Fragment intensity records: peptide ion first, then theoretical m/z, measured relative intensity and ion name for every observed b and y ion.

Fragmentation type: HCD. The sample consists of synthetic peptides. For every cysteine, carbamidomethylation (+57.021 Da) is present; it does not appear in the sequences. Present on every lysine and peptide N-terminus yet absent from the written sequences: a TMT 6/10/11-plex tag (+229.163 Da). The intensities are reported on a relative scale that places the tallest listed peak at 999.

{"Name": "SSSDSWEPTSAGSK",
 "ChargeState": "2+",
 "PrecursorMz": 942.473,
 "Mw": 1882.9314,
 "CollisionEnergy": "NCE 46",
 "productMz": [317.202, 376.276, 404.234, 463.308, 491.266, 520.329, 591.366, 606.293, 678.398, 693.325, 779.446, 876.499, 879.405, 1008.447],
 "intensity": [270, 150, 160, 60, 110, 180, 90, 999, 90, 340, 40, 90, 80, 60],
 "label": ["b1", "y1", "b2", "y2", "b3", "y3", "y4", "b4", "y5", "b5", "y6", "y7", "b6", "b7"]}

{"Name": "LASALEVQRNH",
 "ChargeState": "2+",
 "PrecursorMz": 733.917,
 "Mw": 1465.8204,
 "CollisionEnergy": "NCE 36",
 "productMz": [156.077, 270.120, 343.254, 414.291, 426.221, 501.323, 554.279, 572.361, 599.361, 653.348, 656.383, 685.445, 782.390, 814.487, 895.474, 913.556, 966.512, 1041.614, 1053.544, 1124.581, 1197.715],
 "intensity": [619, 240, 999, 619, 100, 380, 90, 460, 659, 360, 350, 460, 170, 869, 150, 350, 170, 180, 340, 619, 30],
 "label": ["y1", "y2", "b1", "b2", "y3", "b3", "y4", "b4", "b9++", "y5", "b10++", "b5", "y6", "b6", "y7", "b7", "y8", "b8", "y9", "y10", "b9"]}

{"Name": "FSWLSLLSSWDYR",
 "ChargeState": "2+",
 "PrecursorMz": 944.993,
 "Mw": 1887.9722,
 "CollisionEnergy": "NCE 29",
 "productMz": [175.119, 338.182, 377.239, 453.209, 464.271, 639.289, 650.350, 726.321, 763.434, 813.353, 850.466, 926.437, 963.550, 1039.521, 1076.634, 1126.553, 1163.666, 1239.637, 1250.698, 1425.716, 1436.778, 1512.748, 1551.804, 1714.868],
 "intensity": [70, 999, 150, 20, 120, 20, 120, 30, 160, 70, 100, 70, 120, 50, 140, 150, 70, 90, 30, 70, 10, 110, 390, 20],
 "label": ["y1", "y2", "b1", "y3", "b2", "y4", "b3", "y5", "b4", "y6", "b5", "y7", "b6", "y8", "b7", "y9", "b8", "y10", "b9", "y11", "b10", "y12", "b11", "b12"]}

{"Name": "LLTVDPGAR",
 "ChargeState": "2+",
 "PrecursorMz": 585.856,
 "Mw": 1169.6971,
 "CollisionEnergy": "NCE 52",
 "productMz": [175.119, 246.156, 303.178, 343.254, 400.230, 456.338, 557.386, 771.481],
 "intensity": [490, 40, 30, 380, 999, 150, 90, 30],
 "label": ["y1", "y2", "y3", "b1", "y4", "b2", "b3", "b5"]}

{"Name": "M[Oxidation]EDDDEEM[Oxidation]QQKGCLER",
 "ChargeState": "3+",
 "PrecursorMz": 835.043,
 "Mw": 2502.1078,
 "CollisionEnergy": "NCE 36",
 "productMz": [175.119, 304.162, 377.206, 417.246, 496.281, 506.248, 577.276, 621.275, 624.340, 634.298, 697.858, 736.302, 762.379, 826.900, 851.329, 884.414, 941.927, 980.372, 991.556, 999.441, 1063.962, 1100.484, 1119.614, 1165.005, 1247.673],
 "intensity": [999, 86, 86, 103, 69, 52, 86, 138, 207, 344, 155, 155, 258, 344, 276, 190, 155, 190, 86, 121, 138, 293, 86, 69, 52],
 "label": ["y1", "y2", "b1", "y3", "y6++", "b2", "y4", "b3", "y8++", "y5", "y9++", "b4", "y10++", "y11++", "b5", "y12++", "y13++", "b6", "y6", "y14++", "y15++", "b14++", "y7", "b15++", "y8"]}

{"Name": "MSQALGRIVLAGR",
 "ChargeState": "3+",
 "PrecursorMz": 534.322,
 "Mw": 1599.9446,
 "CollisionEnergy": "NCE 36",
 "productMz": [175.119, 303.178, 361.211, 416.262, 487.276, 515.330, 543.818, 576.301, 593.352, 620.878, 628.414, 647.338, 649.894, 685.413, 713.924, 760.422],
 "intensity": [559, 270, 250, 470, 789, 649, 190, 370, 569, 440, 739, 999, 609, 509, 559, 220],
 "label": ["y1", "y3", "b1", "y4", "b7++", "y5", "b8++", "b3", "b9++", "y12++", "y6", "b4", "b10++", "b11++", "b12++", "b5"]}

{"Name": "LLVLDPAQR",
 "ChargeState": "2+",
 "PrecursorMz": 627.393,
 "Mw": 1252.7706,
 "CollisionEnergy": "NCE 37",
 "productMz": [175.119, 303.178, 343.254, 456.338, 471.267, 555.407, 668.491, 699.378, 783.518, 798.447, 911.531, 951.608],
 "intensity": [100, 10, 140, 150, 999, 120, 50, 10, 400, 20, 30, 10],
 "label": ["y1", "y2", "b1", "b2", "y4", "b3", "b4", "y6", "b5", "y7", "y8", "b7"]}

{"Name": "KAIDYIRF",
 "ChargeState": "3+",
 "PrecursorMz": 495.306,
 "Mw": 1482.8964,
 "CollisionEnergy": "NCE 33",
 "productMz": [166.086, 294.218, 322.187, 329.736, 386.278, 443.792, 525.323, 581.865, 598.335, 713.362, 826.446, 897.483],
 "intensity": [70, 130, 30, 100, 110, 999, 380, 170, 320, 80, 40, 60],
 "label": ["y1", "b1++", "y2", "b2++", "b3++", "b4++", "b5++", "b6++", "y4", "y5", "y6", "y7"]}

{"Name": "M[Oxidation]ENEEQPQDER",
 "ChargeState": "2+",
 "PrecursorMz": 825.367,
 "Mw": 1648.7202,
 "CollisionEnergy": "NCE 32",
 "productMz": [175.119, 304.162, 377.206, 419.188, 506.248, 620.291, 644.300, 749.334, 772.358, 878.376, 901.401, 1006.435, 1030.444, 1144.487, 1231.546, 1273.529, 1346.573, 1475.616],
 "intensity": [230, 999, 50, 30, 50, 20, 180, 50, 160, 100, 100, 180, 40, 100, 20, 120, 190, 40],
 "label": ["y1", "y2", "b1", "y3", "b2", "b3", "y5", "b4", "y6", "b5", "y7", "b6", "y8", "y9", "b8", "y10", "b9", "b10"]}

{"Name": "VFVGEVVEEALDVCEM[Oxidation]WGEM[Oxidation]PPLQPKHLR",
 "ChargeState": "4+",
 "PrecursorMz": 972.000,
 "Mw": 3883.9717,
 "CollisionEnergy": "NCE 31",
 "productMz": [175.119, 288.203, 329.239, 425.262, 440.290, 476.307, 504.319, 575.375, 612.005, 632.397, 657.914, 661.016, 704.031, 731.432, 757.374, 761.440, 790.397, 795.953, 824.464, 828.739, 860.508, 866.434, 879.573, 890.113, 917.503, 933.127, 959.576, 991.021, 1007.631, 1055.542, 1088.619, 1135.558, 1185.092, 1217.661, 1237.627, 1242.605, 1288.699, 1299.147, 1314.821, 1334.666, 1399.187, 1401.783, 1516.810, 1615.878],
 "intensity": [90, 40, 70, 40, 120, 60, 40, 110, 20, 50, 629, 30, 10, 160, 140, 539, 70, 80, 539, 70, 999, 70, 150, 30, 380, 20, 759, 250, 40, 300, 290, 709, 300, 230, 30, 539, 290, 220, 200, 100, 80, 100, 160, 90],
 "label": ["y1", "y2", "b1", "y3", "y5++", "b2", "y6++", "b3", "y13+++", "b4", "y9++", "y14+++", "y15+++", "y10++", "y16+++", "b5", "y17+++", "y11++", "y12++", "y18+++", "b6", "y19+++", "y5", "y20+++", "y13++", "y21+++", "b7", "y14++", "y6", "y15++", "b8", "y16++", "y17++", "b9", "b28+++", "y18++", "b10", "y19++", "y9", "y20++", "y21++", "b11", "b12", "b13"]}

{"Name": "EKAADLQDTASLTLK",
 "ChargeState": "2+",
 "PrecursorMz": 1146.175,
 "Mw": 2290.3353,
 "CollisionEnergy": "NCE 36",
 "productMz": [359.213, 376.276, 489.360, 590.407, 665.374, 703.492, 715.898, 716.471, 751.417, 787.508, 790.524, 794.933, 851.475, 858.545, 861.561, 901.999, 962.608, 967.072, 973.572, 1077.635, 1086.656, 1205.694, 1214.714, 1318.778, 1329.741, 1430.789, 1501.826, 1588.858],
 "intensity": [147, 911, 353, 441, 147, 88, 59, 176, 88, 264, 206, 264, 118, 206, 118, 88, 382, 206, 999, 118, 118, 88, 118, 323, 500, 118, 88, 118],
 "label": ["b1", "y1", "y2", "y3", "b8++", "y4", "b9++", "b2", "b10++", "b3", "y5", "b11++", "b12++", "b4", "y6", "b13++", "y7", "y14++", "b5", "y8", "b6", "y9", "b7", "y10", "b8", "b9", "b10", "b11"]}